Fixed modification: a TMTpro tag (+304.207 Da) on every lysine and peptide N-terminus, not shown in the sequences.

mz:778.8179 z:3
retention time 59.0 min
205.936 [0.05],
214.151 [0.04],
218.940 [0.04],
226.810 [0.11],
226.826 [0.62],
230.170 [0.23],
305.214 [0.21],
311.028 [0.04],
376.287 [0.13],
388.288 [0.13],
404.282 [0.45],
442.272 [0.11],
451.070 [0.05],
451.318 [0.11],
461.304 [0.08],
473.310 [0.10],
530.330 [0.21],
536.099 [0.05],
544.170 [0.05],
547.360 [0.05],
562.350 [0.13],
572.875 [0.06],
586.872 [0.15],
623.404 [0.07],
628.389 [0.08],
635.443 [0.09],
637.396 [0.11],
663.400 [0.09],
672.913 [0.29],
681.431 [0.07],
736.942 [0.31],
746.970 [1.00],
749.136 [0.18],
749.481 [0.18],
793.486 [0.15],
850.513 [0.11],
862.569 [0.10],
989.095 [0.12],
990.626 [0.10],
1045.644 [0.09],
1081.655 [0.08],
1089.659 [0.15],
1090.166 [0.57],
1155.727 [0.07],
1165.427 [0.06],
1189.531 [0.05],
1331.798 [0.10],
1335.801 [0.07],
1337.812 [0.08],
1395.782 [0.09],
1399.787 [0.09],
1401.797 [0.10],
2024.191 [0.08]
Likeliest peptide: HKANLTAQINKLA
Match confidence: 99%
Mods: only the fixed ones
Elemental formula: C86[13C]21H183N23[15N]6O27
Intensity explained: 29%
Backbone bonds with an ion: 9 of 12
Labelled peaks:
* 635.44 = y3+
* 749.48 = y4+
* 862.57 = y5+
* 990.63 = y6+
* 442.27 = b1+
* 473.31 = b3++
* 530.33 = b4++
* 586.87 = b5++
* 637.40 = b6++
* 672.91 = b7++
* 736.94 = b8++
* 793.49 = b9++
* 850.51 = b10++
* 628.39 = b6-H2O++
* 305.21 = whole tag

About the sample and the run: Proteins were proteolysed with trypsin. MS/MS acquired on Orbitrap Fusion Lumos.